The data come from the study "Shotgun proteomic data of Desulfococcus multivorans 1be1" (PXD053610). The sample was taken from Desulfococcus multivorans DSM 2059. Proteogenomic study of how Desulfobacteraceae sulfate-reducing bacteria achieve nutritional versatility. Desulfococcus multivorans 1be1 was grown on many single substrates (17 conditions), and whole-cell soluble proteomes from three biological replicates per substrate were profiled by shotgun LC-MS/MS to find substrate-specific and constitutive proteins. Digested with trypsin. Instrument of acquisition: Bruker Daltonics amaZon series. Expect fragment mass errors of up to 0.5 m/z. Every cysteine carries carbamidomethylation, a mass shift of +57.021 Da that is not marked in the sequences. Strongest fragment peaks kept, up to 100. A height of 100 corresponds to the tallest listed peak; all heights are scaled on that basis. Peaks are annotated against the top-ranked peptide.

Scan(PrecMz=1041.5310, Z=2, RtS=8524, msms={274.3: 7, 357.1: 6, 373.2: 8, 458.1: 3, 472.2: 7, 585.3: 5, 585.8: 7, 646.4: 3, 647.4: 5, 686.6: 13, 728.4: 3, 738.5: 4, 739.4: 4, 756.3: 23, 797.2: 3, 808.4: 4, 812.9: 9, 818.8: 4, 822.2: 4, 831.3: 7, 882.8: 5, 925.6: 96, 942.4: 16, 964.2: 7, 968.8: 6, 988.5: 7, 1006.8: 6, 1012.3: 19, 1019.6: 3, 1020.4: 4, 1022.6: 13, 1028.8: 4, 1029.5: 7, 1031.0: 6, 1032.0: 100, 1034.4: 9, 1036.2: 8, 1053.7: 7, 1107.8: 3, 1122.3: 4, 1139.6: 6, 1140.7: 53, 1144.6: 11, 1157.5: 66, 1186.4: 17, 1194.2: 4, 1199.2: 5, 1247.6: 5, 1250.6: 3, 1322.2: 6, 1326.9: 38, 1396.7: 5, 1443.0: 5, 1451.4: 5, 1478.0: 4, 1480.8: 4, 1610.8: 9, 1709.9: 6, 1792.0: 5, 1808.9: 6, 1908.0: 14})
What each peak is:
mz,ion
274.3,y2
373.2,y3
458.1,b4
585.3,y5
686.6,y6
728.4,a7
738.5,b7-H2O
739.4,b7-NH3
756.3,b7
812.9,y15²⁺
925.6,y9
942.4,b8
1029.5,b9
1053.7,y10
1139.6,b10-H2O
1140.7,y11
1157.5,b10
1326.9,y12
1396.7,b13
1480.8,b14-NH3
1610.8,b15
1709.9,b16
1792.0,b17-NH3
1808.9,b17
1908.0,b18
Match: VQDDQGIWSQPAATLVVVR
Reliability: 99%
Mods: none
Chemical formula: C92H148N26O29
Monoisotopic mass: 2081.0906 Da
Error: -20.7 ppm
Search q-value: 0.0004
Source protein: Di-glucose binding within endoplasmic reticulum (dsmv_0737, S7TFM9)
Species: Desulfococcus multivorans
Stretches of unproven order: V1-D4, Q5-I7, P11-A13